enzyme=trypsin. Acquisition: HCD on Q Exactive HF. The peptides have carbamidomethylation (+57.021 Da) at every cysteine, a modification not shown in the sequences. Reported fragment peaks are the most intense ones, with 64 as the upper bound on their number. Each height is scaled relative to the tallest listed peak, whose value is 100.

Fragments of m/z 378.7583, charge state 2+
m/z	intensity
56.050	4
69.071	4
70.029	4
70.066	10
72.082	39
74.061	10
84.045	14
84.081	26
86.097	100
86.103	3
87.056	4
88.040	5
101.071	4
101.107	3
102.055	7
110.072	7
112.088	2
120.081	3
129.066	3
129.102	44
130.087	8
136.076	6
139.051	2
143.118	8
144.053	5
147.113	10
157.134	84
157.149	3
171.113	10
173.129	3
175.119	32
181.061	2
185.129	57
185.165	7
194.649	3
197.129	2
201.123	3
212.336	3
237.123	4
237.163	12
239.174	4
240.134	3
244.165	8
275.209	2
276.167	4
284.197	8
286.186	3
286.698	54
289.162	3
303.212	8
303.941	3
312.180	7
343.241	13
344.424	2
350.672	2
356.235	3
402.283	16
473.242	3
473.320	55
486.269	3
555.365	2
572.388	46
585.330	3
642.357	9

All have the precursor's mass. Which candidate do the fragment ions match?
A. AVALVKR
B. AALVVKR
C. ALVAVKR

The answer is C, ALVAVKR. Matching b and y ions: 5 for A, 4 for B and 10 for C.

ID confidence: confident
What each peak is: 72.082 (immonium V), 84.081 (immonium K-17), 86.097 (immonium L/I), 101.107 (immonium K), 112.088 (immonium R-17), 143.118 (internal-VA-28), 157.134 (a2), 171.113 (internal-VA), 175.119 (y1), 185.129 (b2), 237.163 (y4^2), 284.197 (b3), 286.186 (y2-17), 286.698 (y5^2), 303.212 (y2), 343.241 (y6^2), 402.283 (y3), 473.320 (y4), 555.365 (y5-17), 572.388 (y5)